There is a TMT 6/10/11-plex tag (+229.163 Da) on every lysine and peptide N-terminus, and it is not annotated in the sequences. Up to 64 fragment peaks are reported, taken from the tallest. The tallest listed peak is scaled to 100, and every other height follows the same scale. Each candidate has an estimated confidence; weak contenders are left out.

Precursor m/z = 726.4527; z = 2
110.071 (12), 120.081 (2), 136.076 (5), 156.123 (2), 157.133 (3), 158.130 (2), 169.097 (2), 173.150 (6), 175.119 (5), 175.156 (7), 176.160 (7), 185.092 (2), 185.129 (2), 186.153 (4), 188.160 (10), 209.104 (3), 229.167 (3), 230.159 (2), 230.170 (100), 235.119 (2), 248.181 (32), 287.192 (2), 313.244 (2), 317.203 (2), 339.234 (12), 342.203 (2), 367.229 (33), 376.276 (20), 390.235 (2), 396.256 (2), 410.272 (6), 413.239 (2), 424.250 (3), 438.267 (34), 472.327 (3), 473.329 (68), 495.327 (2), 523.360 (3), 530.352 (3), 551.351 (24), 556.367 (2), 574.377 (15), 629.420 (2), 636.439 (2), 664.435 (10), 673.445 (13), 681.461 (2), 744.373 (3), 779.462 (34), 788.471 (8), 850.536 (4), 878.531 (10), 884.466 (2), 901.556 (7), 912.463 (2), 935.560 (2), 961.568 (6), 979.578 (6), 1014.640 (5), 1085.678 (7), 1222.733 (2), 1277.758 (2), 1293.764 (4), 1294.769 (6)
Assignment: HALLDVTPK
Est. probability: 0.99
Other candidates: none in contention
Modified residues: only the fixed ones
Chemical formula: C61[13C]8H116N14[15N]2O17
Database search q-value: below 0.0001
Protein match: Tight junction protein 2 (TJP2, Q9UDY2)
Location: 788-796
Protein's organism: Homo sapiens
Matched peaks:
H immonium 110.07
int(AL-28) 157.13
int(AL) 185.13
tag ion 230.17
a1 339.23
int(LLD) 342.20
b1 367.23
y1 376.28
b5(2+) 390.24
a2 410.27
int(ALLD) 413.24
b2 438.27
y2 473.33
a3 523.36
b3 551.35
y3-18 556.37
y3 574.38
a4 636.44
b4 664.44
y4 673.45
b5 779.46
y5 788.47
a6 850.54
b6 878.53
y6 901.56
b7-18 961.57
b7 979.58
y7 1014.64
y8 1085.68

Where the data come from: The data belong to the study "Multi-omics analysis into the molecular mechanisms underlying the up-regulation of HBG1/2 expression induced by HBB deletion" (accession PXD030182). Source organism: Homo sapiens. Sample details: strain: HUDEP2; material: cells; mixed conditions: wild type and HBB knockout. Digestion: trypsin. The mass spectrometer used was LTQ Orbitrap, with HCD as the fragmentation method.